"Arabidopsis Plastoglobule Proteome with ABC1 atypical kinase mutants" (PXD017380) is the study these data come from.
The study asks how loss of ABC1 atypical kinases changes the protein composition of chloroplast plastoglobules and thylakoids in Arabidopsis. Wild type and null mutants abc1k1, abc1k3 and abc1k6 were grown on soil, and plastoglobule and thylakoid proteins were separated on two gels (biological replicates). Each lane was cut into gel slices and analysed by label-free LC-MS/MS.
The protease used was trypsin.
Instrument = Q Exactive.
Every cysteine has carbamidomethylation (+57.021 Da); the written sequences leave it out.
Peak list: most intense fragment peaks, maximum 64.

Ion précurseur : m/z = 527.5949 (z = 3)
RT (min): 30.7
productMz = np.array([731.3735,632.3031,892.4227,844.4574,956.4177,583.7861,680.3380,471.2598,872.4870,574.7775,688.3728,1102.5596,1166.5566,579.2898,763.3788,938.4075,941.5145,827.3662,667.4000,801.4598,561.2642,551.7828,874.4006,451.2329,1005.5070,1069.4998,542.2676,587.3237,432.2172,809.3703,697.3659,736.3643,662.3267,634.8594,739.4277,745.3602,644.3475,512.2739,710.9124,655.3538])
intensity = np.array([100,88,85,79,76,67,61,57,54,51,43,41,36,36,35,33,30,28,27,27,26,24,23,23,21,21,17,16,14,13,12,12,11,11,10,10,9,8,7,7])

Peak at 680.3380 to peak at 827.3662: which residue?
The residue mass of methionine (M) with oxidation is 147.0354, which matches the gap of 147.0282.

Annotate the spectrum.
{"451.2329": "y3", "512.2739": "b5", "551.7828": "y9-CH4SO++", "574.7775": "y9-H2O++", "579.2898": "y4", "583.7861": "y9++", "662.3267": "y5-H2O", "680.3380": "y5", "763.3788": "y6-CH4SO", "809.3703": "y6-H2O", "827.3662": "y6", "892.4227": "y7-CH4SO", "938.4075": "y7-H2O", "956.4177": "y7", "1005.5070": "y8-CH4SO", "1069.4998": "y8", "1102.5596": "y9-CH4SO", "1166.5566": "y9"}

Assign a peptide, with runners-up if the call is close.
VVSEPIEM(ox)TQEFR - high

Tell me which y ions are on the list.
y3, y4, y5, y6, y7, y8 and y9.

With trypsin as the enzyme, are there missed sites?
It has none.

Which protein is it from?
NADH dehydrogenase [ubiquinone] iron-sulfur protein 3 (NAD9, Q95748), residues 164 to 176 (not unique: other genes encoding it, 2).